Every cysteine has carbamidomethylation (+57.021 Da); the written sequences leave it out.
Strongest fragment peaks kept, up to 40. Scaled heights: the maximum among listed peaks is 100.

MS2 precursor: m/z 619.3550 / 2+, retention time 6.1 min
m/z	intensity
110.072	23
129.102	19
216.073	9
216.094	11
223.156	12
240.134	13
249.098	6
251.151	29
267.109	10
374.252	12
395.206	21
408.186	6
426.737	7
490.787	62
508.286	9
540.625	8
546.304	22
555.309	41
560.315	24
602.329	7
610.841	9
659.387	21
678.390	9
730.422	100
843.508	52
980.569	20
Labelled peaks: y3 +ARK at 374.252, y5 +GE at 560.315, y6 +V at 659.387, y7 +A at 730.422, y8 +I at 843.508, y9 +H at 980.569, y9++ at 490.787, y10++ +E at 555.309, b3 +KEH at 395.206, b4 +I at 508.286, b6 +AV at 678.390, b10++ at 546.304, y1-H2O at 129.102, b2-H2O at 240.134, prec-NH3++ at 610.841, int(HI-CO) at 223.156, int(EH-H2O) at 249.098, int(HI) at 251.151, int(EH) at 267.109, imm. H at 110.072
Suggested sequence: KEHIAVGEARK
Confidence in the match: very high
Chemical formula: C53H92N18O16
Error: +1.3 ppm
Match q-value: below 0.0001
Source protein: Small ribosomal subunit protein uS2 (rpsB, Q0RDQ4)
Protein positions: 168-178
Order not fixed by the main ion series: G7-E8, A9-R10

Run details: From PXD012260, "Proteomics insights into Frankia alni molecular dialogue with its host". The material is from Frankia alni ACN14a. Sample conditions: strain: ACN14a. Proteins were subjected to digestion with trypsin. Which instrument? Q Exactive.